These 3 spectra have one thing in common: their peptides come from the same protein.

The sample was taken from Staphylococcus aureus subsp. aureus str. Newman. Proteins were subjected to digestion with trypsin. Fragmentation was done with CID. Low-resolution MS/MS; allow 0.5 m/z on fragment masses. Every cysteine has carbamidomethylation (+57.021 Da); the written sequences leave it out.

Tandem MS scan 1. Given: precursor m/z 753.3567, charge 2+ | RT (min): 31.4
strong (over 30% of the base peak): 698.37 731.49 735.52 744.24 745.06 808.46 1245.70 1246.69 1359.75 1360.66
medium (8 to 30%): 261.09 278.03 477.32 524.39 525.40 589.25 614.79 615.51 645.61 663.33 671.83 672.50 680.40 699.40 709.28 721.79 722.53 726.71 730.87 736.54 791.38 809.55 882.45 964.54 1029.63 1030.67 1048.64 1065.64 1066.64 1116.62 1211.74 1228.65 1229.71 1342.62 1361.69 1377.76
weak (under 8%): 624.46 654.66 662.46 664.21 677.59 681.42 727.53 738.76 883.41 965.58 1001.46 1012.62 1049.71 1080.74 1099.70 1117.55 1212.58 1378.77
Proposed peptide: YNYTRPSFSENK
Assignment confidence: very strong, 99%
Peak identities:
mz,ion
477.32,y4
624.46,y5
808.46,y7
964.54,y8
1065.64,y9
1228.65,y10
698.37,b5
882.45,b7
1029.63,b8
1116.62,b9
1245.70,b10
1359.75,b11
791.38,y7-NH3
1048.64,y9-NH3
1211.74,y10-NH3
525.40,b4-NH3
680.40,b5-H2O
1012.62,b8-NH3
1099.70,b9-NH3
261.09,b2-NH3 or y2
524.39,b4-H2O or y9-H2O^2
1342.62,b11-NH3 or y11
744.24,precursor-H2O^2
699.40,b5 iso1
809.55,y7 iso1
883.41,b7 iso1
965.58,y8 iso1
1030.67,b8 iso1
1049.71,y9-NH3 iso1
1066.64,y9 iso1
1117.55,b9 iso1
1212.58,y10-NH3 iso1
1229.71,y10 iso1
1246.69,b10 iso1
1360.66,b11 iso1

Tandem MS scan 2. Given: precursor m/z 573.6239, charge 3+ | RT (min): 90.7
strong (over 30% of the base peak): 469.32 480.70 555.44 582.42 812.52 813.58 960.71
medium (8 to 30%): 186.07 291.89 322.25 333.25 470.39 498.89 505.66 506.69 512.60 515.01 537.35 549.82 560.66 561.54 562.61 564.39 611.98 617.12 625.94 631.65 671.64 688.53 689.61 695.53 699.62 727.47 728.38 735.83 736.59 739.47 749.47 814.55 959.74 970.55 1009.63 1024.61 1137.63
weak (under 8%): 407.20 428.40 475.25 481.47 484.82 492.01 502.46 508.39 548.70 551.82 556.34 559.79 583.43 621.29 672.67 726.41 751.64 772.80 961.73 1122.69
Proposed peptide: IKSEYQDCLLFFR
Assignment confidence: very strong, 99%
Peak identities:
mz,ion
322.25,y2
469.32,y3
582.42,y4
291.89,y4^2
695.53,y5
428.40,y6^2
970.55,y7
549.82,y8^2
631.65,y9^2
739.47,y11^2
621.29,b5
749.47,b6
1024.61,b8
1137.63,b9
625.94,b10^2
699.62,b11^2
772.80,b12^2
564.39,y4-H2O
470.39,y3 iso1
583.43,y4 iso1

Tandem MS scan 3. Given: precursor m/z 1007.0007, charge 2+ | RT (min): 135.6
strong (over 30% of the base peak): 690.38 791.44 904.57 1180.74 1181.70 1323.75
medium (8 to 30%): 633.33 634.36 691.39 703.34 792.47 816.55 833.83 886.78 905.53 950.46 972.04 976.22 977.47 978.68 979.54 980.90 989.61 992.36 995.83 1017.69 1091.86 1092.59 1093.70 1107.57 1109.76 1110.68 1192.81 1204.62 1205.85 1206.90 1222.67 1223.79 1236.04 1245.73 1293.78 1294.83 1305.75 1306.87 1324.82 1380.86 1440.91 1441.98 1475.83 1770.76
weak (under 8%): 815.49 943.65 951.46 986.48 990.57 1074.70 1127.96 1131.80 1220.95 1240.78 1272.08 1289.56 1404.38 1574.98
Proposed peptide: LDNETFIYLITGPNMSGK
Assignment confidence: very strong, 99%
Peak identities:
mz,ion
633.33,y6
690.38,y7
791.44,y8
904.57,y9
1017.69,y10
1180.74,y11
1293.78,y12
1440.91,y13
950.46,y17^2
1109.76,b9
1222.67,b10
1323.75,b11
1380.86,b12
703.34,b6-NH3
815.49,b7-H2O
816.55,b7-NH3
979.54,b8-NH3
1092.59,b9-NH3
1204.62,b10-H2O
1305.75,b11-H2O
1574.98,b14-NH3
634.36,y6 iso1
691.39,y7 iso1
792.47,y8 iso1
905.53,y9 iso1
1093.70,b9-NH3 iso1
1110.68,b9 iso1
1181.70,y11 iso1
1223.79,b10 iso1
1294.83,y12 iso1
1324.82,b11 iso1
1441.98,y13 iso1

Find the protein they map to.
DNA mismatch repair protein MutS (mutS, A6QGJ4).

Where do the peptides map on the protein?
IKSEYQDCLLFFR (14-26), YNYTRPSFSENK (552-563), LDNETFIYLITGPNMSGK (591-608).

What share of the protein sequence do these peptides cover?
Residues covered: 43; residues in the protein: 872; coverage: 5%.